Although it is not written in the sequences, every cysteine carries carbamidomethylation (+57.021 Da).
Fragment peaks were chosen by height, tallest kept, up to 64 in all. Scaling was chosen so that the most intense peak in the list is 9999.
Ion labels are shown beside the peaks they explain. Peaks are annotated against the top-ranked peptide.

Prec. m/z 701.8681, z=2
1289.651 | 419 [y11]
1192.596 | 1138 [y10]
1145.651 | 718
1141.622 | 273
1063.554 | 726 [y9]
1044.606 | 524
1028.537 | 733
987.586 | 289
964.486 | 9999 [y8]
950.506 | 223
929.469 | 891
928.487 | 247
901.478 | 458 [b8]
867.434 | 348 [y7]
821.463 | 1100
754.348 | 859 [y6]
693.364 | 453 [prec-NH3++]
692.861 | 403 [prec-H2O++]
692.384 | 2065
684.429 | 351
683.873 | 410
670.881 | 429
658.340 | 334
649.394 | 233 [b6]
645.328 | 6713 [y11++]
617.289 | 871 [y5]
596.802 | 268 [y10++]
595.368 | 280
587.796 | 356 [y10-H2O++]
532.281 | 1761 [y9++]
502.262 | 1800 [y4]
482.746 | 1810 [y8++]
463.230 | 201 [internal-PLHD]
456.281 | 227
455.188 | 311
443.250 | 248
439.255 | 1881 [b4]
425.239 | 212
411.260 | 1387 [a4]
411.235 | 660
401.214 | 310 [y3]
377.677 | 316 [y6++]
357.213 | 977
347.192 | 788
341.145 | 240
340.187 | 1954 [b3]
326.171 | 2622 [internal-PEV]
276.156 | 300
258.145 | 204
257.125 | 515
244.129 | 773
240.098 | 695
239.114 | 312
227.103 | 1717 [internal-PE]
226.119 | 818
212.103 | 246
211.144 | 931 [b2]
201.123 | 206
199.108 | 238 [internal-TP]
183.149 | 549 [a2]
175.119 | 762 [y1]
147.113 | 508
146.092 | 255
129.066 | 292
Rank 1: IPEVPLHDTPER - 99%
Formula: C62H99N17O20
Error: -2.6 ppm
Share of listed intensity explained: 70%
Bonds covered: 10 of 11
From protein: Structure-specific endonuclease subunit EME1 (EME1, Q96AY2)
Species: Homo sapiens
Neutral mass: 1401.722 Da
Order not shown by the fragments: P10-E11

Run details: The sample originates from Homo sapiens. The sample: strain: U2OS; material: cells; method: Q Exactive HF; fraction: F2. Proteins were digested with trypsin. The peptide ions were fragmented by HCD.